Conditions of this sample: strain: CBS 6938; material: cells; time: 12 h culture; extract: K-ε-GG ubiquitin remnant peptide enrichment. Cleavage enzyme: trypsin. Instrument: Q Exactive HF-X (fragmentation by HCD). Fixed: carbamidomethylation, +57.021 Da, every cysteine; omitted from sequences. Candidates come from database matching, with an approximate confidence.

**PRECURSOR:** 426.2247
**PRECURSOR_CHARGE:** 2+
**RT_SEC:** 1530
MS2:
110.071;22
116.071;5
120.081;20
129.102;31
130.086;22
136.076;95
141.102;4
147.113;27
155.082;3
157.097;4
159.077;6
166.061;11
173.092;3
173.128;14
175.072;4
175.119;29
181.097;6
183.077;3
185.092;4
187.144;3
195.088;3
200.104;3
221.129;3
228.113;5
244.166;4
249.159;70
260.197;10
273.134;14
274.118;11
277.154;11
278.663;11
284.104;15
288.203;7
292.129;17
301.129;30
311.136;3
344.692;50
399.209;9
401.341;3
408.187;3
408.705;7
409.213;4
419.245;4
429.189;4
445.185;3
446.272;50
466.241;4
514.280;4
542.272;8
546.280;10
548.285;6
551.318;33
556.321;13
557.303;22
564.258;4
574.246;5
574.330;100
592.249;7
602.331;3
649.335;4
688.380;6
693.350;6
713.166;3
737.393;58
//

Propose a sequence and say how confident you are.
YHGSFLK
Confidence in the match: 98%

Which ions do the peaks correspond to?
imm Y at 136.08; y6 2+ at 344.69; y5 at 551.32; y1-H2O at 129.10; b2 at 301.13; y1 at 147.11; imm H at 110.07; y1-NH3 at 130.09; imm F at 120.08; GSF internal at 292.13; a2 at 273.13; GSF-H2O internal at 274.12; y2 at 260.20; b5 at 592.25; y6 at 688.38; b5-H2O at 574.25; HGSF internal at 429.19; a5 at 564.26; b4 at 445.19